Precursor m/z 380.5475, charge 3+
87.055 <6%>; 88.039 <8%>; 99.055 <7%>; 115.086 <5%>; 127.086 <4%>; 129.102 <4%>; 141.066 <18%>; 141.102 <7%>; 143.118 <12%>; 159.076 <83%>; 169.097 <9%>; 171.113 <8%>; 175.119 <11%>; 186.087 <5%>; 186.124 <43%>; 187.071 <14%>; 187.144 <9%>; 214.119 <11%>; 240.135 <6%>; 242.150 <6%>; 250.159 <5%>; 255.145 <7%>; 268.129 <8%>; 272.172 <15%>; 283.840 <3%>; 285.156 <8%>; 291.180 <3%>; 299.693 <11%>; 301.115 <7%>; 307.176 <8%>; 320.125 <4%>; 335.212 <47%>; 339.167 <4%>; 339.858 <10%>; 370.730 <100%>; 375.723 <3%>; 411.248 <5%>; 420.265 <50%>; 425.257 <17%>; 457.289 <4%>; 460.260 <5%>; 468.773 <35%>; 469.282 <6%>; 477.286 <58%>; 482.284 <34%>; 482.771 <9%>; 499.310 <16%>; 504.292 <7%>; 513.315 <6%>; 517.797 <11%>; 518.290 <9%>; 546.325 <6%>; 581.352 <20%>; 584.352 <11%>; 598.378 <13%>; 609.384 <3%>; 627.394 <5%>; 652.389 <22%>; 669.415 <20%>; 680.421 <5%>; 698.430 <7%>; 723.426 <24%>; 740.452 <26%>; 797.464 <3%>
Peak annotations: 175.119 y1 +R, 272.172 y2 +P, 499.310 y4 +AR, 250.159 y4^2, 598.378 y5 +V, 299.693 y5^2, 669.415 y6 +A, 335.212 y6^2, 740.452 y7 +A, 370.730 y7^2, 420.265 y8^2 +V, 477.286 y9^2 +N, 187.071 b2 +DA, 301.115 b3 +N, 255.145 y2-17, 411.248 y3-17, 482.284 y4-17, 581.352 y5-17, 291.180 y5-17^2, 652.389 y6-17, 723.426 y7-17, 468.773 y9-17^2, 504.292 y10-17^2, 88.039 a1, 159.076 a2, 143.118 internal VA-28, 171.113 internal VA, 186.087 internal AN, 186.124 internal NV-28, 214.119 internal NV, 242.150 internal VAA, 285.156 internal ANV, 87.055 immonium N
Peptide: DANVAAVARPR
Probability: 99%
Other possibilities: none
PTMs: none; Elemental formula: C47H82N18O15; Matched intensity: 77%; Protein match: Rho termination factor-like N-terminal domain-containing protein (KIW84_061499, A0A9D5A4I8); Protein positions: 229-239; Taxon: Pisum sativum; Precursor neutral mass: 1138.621 Da

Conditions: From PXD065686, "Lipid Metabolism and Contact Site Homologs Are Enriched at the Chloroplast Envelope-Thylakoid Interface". The sample is from Lathyrus oleraceus. Experimental condition: material: chloroplast membrane fraction; extract: sucrose gradient membrane fraction, in-gel tryptic digest. Cleaved with trypsin. Spectrometer: Orbitrap Eclipse.